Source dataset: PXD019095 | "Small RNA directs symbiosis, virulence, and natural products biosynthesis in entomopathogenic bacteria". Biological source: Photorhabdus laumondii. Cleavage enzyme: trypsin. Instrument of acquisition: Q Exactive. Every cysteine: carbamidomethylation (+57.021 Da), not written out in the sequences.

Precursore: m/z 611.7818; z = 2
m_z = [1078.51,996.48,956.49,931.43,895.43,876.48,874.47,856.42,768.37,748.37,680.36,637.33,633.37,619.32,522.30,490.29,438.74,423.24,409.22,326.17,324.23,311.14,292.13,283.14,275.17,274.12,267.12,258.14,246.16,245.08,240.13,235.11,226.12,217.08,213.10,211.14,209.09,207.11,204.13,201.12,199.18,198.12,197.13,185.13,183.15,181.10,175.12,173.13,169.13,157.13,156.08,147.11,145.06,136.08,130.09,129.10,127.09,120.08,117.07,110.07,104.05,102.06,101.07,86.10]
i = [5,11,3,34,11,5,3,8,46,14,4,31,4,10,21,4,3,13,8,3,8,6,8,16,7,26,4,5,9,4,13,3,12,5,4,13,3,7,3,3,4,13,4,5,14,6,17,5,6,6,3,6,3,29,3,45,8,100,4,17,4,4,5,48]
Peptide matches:
1. GSFYMDLYAR, firm
Mods: none
Elemental formula: C56H79N13O16S
Share of listed intensity explained: 57%
Cleavages seen: 8 of 9
Protein's organism: Photorhabdus laumondii
Neutral mass: 1221.549 Da
Order taken from the database: G1-S2
Labelled peaks: 175.12 [y1], 246.16 [y2], 409.22 [y3], 522.30 [y4], 637.33 [y5], 768.37 [y6], 931.43 [y7], 1078.51 [y8], 145.06 [b2], 292.13 [b3], 619.32 [y5-H2O], 274.12 [b3-H2O], 117.07 [a2], 207.11 [int(SF-CO)], 235.11 [int(SF)], 283.14 [int(FY-CO)], 311.14 [int(FY)], 86.10 [Imm-L/I], 104.05 [Imm-M], 120.08 [Imm-F], 136.08 [Imm-Y]